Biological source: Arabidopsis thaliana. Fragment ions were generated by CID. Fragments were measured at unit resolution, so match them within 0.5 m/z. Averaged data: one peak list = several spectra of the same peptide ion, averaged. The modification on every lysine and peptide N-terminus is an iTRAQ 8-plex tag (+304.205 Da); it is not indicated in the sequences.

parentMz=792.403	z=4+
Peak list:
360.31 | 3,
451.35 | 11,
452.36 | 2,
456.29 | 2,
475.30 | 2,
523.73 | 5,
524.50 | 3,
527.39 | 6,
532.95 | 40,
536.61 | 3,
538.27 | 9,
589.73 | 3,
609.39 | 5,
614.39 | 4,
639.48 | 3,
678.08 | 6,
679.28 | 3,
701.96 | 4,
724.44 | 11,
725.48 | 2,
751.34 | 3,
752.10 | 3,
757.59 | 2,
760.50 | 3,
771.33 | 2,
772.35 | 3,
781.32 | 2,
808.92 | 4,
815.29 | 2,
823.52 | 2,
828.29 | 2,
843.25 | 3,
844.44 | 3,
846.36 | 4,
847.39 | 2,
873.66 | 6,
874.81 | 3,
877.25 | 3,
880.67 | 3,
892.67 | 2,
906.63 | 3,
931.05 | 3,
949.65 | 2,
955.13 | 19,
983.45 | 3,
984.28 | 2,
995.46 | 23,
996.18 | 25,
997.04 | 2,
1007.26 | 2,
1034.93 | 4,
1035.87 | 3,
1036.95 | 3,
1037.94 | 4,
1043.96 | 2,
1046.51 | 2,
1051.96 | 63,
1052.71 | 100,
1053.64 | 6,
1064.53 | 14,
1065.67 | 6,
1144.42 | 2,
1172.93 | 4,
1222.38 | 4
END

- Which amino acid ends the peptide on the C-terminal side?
  Lysine (K).

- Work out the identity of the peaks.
  451.35: y1, 452.36: y1 iso1, 532.95: y8²⁺, 538.27: y2, 609.39: y3, 724.44: y4, 725.48: y4 iso1, 808.92: b12²⁺, 823.52: y5, 931.05: b14²⁺, 995.46: b15²⁺, 1051.96: b16²⁺, 1064.53: y8, 1065.67: y8 iso1

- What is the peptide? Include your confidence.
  {"NNAGFPHNVVFDEDEIPSGVDASK": "secure, 99%"}